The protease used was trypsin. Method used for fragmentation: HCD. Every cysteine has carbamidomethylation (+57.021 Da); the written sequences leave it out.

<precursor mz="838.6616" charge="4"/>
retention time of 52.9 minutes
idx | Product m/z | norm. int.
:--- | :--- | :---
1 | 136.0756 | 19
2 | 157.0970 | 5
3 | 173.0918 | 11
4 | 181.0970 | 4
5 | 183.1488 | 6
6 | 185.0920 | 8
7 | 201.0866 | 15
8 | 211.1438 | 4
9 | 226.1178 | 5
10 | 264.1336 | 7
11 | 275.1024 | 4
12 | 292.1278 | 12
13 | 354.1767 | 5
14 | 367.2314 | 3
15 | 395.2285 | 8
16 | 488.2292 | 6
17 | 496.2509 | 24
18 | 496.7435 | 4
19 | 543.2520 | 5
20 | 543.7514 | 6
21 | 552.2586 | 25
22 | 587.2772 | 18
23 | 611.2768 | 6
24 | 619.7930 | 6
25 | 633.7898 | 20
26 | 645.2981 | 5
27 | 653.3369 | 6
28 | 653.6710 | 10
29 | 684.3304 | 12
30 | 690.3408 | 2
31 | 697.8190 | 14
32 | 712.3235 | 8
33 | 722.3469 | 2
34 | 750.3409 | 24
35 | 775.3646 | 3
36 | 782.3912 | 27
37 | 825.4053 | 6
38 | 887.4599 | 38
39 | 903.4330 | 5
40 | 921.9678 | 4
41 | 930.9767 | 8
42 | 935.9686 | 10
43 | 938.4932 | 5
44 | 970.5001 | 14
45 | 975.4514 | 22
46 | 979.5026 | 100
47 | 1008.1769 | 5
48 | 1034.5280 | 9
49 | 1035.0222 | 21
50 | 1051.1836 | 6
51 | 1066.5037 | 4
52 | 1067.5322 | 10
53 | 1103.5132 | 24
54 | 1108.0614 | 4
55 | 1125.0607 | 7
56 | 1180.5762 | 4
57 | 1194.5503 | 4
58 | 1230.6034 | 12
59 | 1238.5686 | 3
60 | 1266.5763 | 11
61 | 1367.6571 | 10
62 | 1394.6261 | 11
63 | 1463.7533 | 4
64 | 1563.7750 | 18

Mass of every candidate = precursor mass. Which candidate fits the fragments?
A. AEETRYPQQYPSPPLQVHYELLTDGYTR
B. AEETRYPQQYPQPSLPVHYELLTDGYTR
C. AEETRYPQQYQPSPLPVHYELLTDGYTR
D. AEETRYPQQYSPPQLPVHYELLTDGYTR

Answer: C, AEETRYPQQYQPSPLPVHYELLTDGYTR. Matched ions (b and y): 21 for A, 24 for B, 29 for C and 23 for D.

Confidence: 0.99
Assignments: 979.5026 -> y17^2+, 887.4599 -> y15^2+, 782.3912 -> y13^2+, 552.2586 -> b9^2+, 750.3409 -> b6, 496.2509 -> y4, 1103.5132 -> b9, 975.4514 -> b8, 1035.0222 -> y18-17^2+, 633.7898 -> b10^2+, 136.0756 -> immonium Y, 1563.7750 -> y13, 587.2772 -> b5, 201.0866 -> b2, 970.5001 -> y17-18^2+, 697.8190 -> b11^2+, 684.3304 -> y11^2+, 292.1278 -> internal QY, 1230.6034 -> y10, 1266.5763 -> b10, 1394.6261 -> b11, 173.0918 -> a2, 1367.6571 -> y11, 653.6710 -> y17^3+ 13C, 1067.5322 -> y9, 1034.5280 -> y18-18^2+, 712.3235 -> y6, 930.9767 -> y16^2+, 185.0920 -> internal PS, 395.2285 -> internal PSPL, 1125.0607 -> y19^2+, 264.1336 -> internal QY-28, 611.2768 -> y5, 488.2292 -> b8^2+, 1051.1836 -> y26^3+, 825.4053 -> y7, 183.1488 -> internal PL-28, 653.3369 -> y17^3+, 543.7514 -> b9-18^2+ 13C, 938.4932 -> y8, 645.2981 -> internal PQQYQ, 354.1767 -> internal PQQ, 543.2520 -> b9-18^2+, 157.0970 -> internal PS-28, 226.1178 -> internal PQ, 1008.1769 -> y25^3+, 211.1438 -> internal PL, 921.9678 -> y16-18^2+, 1180.5762 -> y20-17^2+, 722.3469 -> a6